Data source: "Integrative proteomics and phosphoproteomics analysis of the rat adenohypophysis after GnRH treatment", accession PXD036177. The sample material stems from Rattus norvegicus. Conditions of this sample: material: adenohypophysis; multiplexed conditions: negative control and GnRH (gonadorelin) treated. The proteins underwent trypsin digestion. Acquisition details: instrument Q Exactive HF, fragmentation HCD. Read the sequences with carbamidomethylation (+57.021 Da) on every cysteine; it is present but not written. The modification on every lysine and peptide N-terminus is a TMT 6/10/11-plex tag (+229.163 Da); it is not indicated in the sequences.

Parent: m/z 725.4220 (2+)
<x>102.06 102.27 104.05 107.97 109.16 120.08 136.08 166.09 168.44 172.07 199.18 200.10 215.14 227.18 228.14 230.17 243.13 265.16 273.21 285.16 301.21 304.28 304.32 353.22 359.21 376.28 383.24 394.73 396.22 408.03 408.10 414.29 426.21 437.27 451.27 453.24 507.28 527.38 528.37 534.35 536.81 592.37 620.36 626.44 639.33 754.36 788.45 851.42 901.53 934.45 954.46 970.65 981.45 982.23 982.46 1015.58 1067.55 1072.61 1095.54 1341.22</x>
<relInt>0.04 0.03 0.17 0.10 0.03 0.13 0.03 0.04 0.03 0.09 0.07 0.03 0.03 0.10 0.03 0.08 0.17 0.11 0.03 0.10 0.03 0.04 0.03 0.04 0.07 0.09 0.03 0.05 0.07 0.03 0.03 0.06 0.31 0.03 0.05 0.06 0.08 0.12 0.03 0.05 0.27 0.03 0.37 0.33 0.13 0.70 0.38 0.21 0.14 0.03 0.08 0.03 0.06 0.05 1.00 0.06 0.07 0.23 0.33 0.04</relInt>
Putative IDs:
1. NYLPAINGIVF, secure, 99%
PTMs: only the fixed ones; Error: +4.4 ppm; Matched intensity: 26%; Bond coverage: 8 of 10; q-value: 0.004; Specificity: one end was not made by the enzyme
Assignments: [(166.09, "y1"), (265.16, "y2"), (507.28, "b2"), (620.36, "b3"), (788.45, "b5"), (901.53, "b6"), (1015.58, "b7"), (1072.61, "b8"), (592.37, "a3"), (285.16, "int. ING"), (396.22, "int. PAIN"), (453.24, "int. PAING"), (120.08, "imm(F)"), (136.08, "imm(Y)"), (230.17, "whole tag")]